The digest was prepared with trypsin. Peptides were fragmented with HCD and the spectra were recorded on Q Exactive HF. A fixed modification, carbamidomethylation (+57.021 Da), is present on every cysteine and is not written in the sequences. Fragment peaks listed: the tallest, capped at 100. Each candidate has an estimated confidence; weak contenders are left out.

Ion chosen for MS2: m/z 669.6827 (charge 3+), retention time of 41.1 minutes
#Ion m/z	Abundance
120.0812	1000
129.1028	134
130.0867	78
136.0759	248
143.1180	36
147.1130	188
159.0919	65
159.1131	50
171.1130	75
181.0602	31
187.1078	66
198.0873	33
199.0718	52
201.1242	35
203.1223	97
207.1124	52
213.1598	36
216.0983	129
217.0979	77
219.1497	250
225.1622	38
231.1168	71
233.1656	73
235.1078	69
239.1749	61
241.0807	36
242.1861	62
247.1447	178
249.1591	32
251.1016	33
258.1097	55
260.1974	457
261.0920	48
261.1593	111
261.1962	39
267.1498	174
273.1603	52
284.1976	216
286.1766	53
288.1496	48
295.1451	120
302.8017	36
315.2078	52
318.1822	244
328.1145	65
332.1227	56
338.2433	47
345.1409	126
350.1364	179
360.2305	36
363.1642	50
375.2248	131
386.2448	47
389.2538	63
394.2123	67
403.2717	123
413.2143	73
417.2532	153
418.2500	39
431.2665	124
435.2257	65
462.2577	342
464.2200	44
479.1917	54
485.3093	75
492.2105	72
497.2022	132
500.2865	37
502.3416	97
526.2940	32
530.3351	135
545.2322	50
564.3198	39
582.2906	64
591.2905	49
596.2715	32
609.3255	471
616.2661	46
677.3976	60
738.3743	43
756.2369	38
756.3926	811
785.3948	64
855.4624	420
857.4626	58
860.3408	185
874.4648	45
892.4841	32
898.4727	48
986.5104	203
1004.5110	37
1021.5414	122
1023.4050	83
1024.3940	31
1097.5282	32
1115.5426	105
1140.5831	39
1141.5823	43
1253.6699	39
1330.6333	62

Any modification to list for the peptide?
No modifications to list.

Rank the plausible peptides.
1. LGLFVFSQEMVFFSDLK: 99%

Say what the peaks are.
120.0812 is immonium F, 129.1028 is y1-H2O, 130.0867 is y1-NH3, 143.1180 is a2, 147.1130 is y1, 171.1130 is b2, 198.0873 is int(SQ-H2O), 203.1223 is int(MV-CO), 207.1124 is int(FS-CO), 216.0983 is int(SQ), 217.0979 is int(FS-H2O), 219.1497 is int(FV-CO), 231.1168 is int(MV), 233.1656 is int(LF-CO), 235.1078 is int(FS), 242.1861 is y2-H2O, 247.1447 is int(FV), 258.1097 is int(QE), 260.1974 is y2, 261.0920 is int(EM), 261.1593 is int(LF), 267.1498 is int(FF-CO), 284.1976 is b3, 295.1451 is int(FF), 318.1822 is int(GLF), 332.1227 is int(FSD-H2O), 345.1409 is int(SQE), 350.1364 is int(FSD), 360.2305 is int(LFV), 363.1642 is int(FSQ), 375.2248 is y3, 394.2123 is int(FVF), 403.2717 is a4, 417.2532 is int(GLFV), 431.2665 is b4, 462.2577 is y4, 492.2105 is int(FSQE), 497.2022 is int(FFSD), 502.3416 is a5, 530.3351 is b5, 609.3255 is y5, 677.3976 is b6, 756.3926 is y6, 855.4624 is y7, 986.5104 is y8, 1004.5110 is b9-NH3, 1021.5414 is b9, 1097.5282 is y9-H2O, 1115.5426 is y9, 1330.6333 is y11

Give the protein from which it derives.
Thrombospondin-1 (THBS1, P07996), residues 1148 to 1164.

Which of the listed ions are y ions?
y1, y2, y3, y4, y5, y6, y7, y8, y9 and y11.

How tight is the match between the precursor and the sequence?
Error in ppm: +2.0 (calculated m/z 669.6814).